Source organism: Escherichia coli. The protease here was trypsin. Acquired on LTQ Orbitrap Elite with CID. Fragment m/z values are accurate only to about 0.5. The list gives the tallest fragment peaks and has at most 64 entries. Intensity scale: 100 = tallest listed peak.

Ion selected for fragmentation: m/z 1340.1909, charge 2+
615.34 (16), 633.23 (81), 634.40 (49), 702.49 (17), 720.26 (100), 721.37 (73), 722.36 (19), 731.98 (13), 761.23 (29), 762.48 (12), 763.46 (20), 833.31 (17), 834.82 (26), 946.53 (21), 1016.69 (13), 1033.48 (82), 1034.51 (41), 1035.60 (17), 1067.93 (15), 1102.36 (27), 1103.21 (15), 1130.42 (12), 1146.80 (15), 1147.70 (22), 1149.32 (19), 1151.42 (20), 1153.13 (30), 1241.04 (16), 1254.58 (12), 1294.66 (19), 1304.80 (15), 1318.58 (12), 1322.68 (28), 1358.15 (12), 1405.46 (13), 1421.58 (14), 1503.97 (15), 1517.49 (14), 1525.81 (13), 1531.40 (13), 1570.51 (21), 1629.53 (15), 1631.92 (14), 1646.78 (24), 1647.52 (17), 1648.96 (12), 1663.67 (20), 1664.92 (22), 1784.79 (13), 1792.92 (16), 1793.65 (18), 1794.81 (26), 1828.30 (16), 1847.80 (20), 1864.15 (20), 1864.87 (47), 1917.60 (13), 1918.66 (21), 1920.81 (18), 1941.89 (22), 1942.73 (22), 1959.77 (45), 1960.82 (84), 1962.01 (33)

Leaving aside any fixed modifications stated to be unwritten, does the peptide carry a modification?
Yes, specifically oxidation on M13.

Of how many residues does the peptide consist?
Its length is 23 residues.

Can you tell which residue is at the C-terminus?
K, lysine.

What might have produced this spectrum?
VLYTPEIAENQQM[Oxidation]ISLLSPFQNK
Confidence in the match: 0.99

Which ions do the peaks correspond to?
615.34 is y5-H2O | 633.23 is y5 | 720.26 is y6 | 833.31 is y7 | 946.53 is y8 | 1033.48 is y9 | 1034.51 is y9 iso1 | 1130.42 is b10 | 1421.58 is y12 | 1646.78 is b14 | 1663.67 is y14 | 1792.92 is y15 | 1941.89 is b17-H2O | 1942.73 is b17-H2O iso1